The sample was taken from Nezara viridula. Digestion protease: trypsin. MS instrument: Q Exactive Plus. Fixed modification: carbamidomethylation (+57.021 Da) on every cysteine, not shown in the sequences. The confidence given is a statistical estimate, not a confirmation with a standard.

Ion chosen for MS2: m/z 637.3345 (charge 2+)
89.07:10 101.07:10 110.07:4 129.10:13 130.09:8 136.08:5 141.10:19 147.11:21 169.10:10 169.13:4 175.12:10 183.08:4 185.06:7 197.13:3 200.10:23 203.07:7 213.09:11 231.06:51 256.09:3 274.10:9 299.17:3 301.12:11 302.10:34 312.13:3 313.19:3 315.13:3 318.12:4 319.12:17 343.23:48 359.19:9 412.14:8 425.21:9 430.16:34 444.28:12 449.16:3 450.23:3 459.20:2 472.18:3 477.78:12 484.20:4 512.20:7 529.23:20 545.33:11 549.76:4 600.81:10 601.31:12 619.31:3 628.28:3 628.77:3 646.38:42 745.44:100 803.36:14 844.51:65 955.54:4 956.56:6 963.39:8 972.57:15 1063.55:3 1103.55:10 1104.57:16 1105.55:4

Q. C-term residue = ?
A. Lysine [K].

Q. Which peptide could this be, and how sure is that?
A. {"DDAQVVTTTPVK": 0.99}

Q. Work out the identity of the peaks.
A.
m/z 147.11: y1+
m/z 343.23: y3+
m/z 444.28: y4+
m/z 545.33: y5+
m/z 646.38: y6+
m/z 745.44: y7+
m/z 844.51: y8+
m/z 972.57: y9+
m/z 231.06: b2+
m/z 302.10: b3+
m/z 430.16: b4+
m/z 529.23: b5+
m/z 129.10: y1-H2O+
m/z 130.09: y1-NH3+
m/z 955.54: y9-NH3+
m/z 477.78: y9-H2O++
m/z 412.14: b4-H2O+
m/z 512.20: b5-NH3+
m/z 203.07: a2+
m/z 274.10: a3+
m/z 169.13: int PV-CO
m/z 197.13: int PV
m/z 200.10: int AQ
m/z 299.17: int AQV
m/z 315.13: int DAQ
m/z 101.07: immonium Q